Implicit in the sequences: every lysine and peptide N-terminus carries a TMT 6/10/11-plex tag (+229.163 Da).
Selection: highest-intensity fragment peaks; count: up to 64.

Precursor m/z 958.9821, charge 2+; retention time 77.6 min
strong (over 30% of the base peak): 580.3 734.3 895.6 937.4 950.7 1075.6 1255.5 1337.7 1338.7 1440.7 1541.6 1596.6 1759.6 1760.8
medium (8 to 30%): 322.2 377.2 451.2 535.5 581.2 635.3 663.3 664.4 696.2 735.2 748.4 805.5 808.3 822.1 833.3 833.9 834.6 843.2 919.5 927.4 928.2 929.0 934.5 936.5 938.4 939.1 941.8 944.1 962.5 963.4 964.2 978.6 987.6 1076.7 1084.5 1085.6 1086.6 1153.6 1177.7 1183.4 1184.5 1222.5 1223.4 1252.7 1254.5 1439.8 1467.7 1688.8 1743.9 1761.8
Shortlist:
- FTGQAVELFDEEFR, probability 0.99
Modified residues: only the fixed ones | Formula: C85[13C]4H130N19[15N]O27 | Precursor error: -1.2 ppm | Share of listed intensity explained: 38% | Cleavages seen: 12 of 13 | From protein: Protein FAM83A (FAM83A, Q86UY5) | Precursor neutral mass: 1915.950 Da
Peak annotations:
y2+ 322.2
b1+ 377.2
y3+ 451.2
b3+ 535.5
y4+ 580.3
y4+ 13C 581.2
a4+ 635.3
b4+ 663.3
b5+ 734.3
b5+ 13C 735.2
a6+ 805.5
b6+ 833.3
a7+ 934.5
b7+ 962.5
b8+ 1075.6
b8+ 13C 1076.7
y8+ 1084.5
y8+ 13C 1085.6
y9+ 1183.4
b9+ 1222.5
b9+ 13C 1223.4
y10+ 1254.5
b10+ 1337.7
y12+ 1439.8

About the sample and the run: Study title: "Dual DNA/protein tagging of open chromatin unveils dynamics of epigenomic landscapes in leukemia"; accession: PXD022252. This one is from Homo sapiens. The study introduces iDAPT, a combined transposase/peroxidase method that tags DNA and proteins at accessible chromatin, and uses iDAPT-MS to identify proteins bound to open chromatin. It was applied to human leukemia cell lines, including granulocytic differentiation of acute promyelocytic leukemia cells. Conditions are multiplexed by TMT labelling within each run. Biotin-labelled nuclear lysates enriched on streptavidin beads, on-bead LysC/trypsin digestion, TMT labelling, pooling, basic reversed-phase fractionation into 24 fractions; nanoLC on Accucore C18, Orbitrap Fusion with SPS-MS3 TMT quantification. Sample conditions: material: nuclear lysate; extract: streptavidin enrichment of biotin-tagged chromatin proteins. Enzymatic digestion was performed using trypsin. Acquired on LTQ Orbitrap with CID. Fragment masses are of low resolution, good to about 0.5 m/z.